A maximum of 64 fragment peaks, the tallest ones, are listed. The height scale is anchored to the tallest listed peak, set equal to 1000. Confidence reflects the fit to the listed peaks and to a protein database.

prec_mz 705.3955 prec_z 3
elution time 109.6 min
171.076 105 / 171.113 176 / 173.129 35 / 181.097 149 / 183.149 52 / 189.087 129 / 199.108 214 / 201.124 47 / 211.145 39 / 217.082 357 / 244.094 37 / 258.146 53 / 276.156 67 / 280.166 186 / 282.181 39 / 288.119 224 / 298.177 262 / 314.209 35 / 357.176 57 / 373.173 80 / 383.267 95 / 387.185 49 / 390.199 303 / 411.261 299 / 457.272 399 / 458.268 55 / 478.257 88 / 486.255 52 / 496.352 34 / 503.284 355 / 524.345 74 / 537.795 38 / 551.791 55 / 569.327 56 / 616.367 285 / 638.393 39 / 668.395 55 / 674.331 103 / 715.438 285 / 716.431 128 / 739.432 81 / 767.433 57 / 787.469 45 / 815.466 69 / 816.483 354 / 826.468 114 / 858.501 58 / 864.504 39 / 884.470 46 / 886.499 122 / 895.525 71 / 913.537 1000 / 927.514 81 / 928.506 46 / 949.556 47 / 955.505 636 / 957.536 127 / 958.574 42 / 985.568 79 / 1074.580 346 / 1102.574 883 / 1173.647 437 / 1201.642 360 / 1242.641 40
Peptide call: TDAVMRPLAFVPTVIINEK [99%]
Theoretical neutral mass: 2113.1605 Da
Precursor error: +1.9 ppm
Explained intensity: 86%
Backbone bonds with an ion: 14 of 18
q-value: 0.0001
Protein: Lysosomal thiol reductase IP30 (692888, A0A8R2G8H0)
Protein positions: 197-215
Organism: Bombyx mori
Residues whose order the peaks leave open: T1-D2, M5-R6, P7-L8, E18-K19
Matched peaks:
y2 +EK 276.156
y3 +N 390.199
y4 +I 503.284
y5 +I 616.367
y6 +V 715.438
y7 +T 816.483
y8 +P 913.537
y8^2 457.272
y15^2 864.504
y17^2 +AV 949.556
b2 +TD 217.082
b3 +A 288.119
b4 +V 387.185
b6 +MR 674.331
b8 +PL 884.470
b9 +A 955.505
b9^2 478.257
b10 +F 1102.574
b10^2 551.791
b11 +V 1201.642
y2-18 258.146
y3-17 373.173
y4-17 486.255
y8-18 895.525
a2 189.087
a9 927.514
a10 1074.580
a11 1173.647
internal-AV 171.113
internal-TV-28 173.129
internal-PT-18 181.097
internal-PL-28 183.149
internal-PT 199.108
internal-TV 201.124
internal-PL 211.145
internal-NE 244.094
internal-VPT-18 280.166
internal-PLA 282.181
internal-VPT 298.177
internal-TVI 314.209
internal-INE 357.176
internal-PTVI 411.261
internal-PTVII 524.345
internal-PTVIIN 638.393

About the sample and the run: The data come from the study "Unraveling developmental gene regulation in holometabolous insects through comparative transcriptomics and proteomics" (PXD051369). The sample derives from Bombyx mori. Experimental condition: material: whole animal; time: egg, freshly laid (white); stage: egg. Cleavage enzyme: trypsin. The instrument in this experiment was Orbitrap Exploris 480; ions were fragmented by HCD.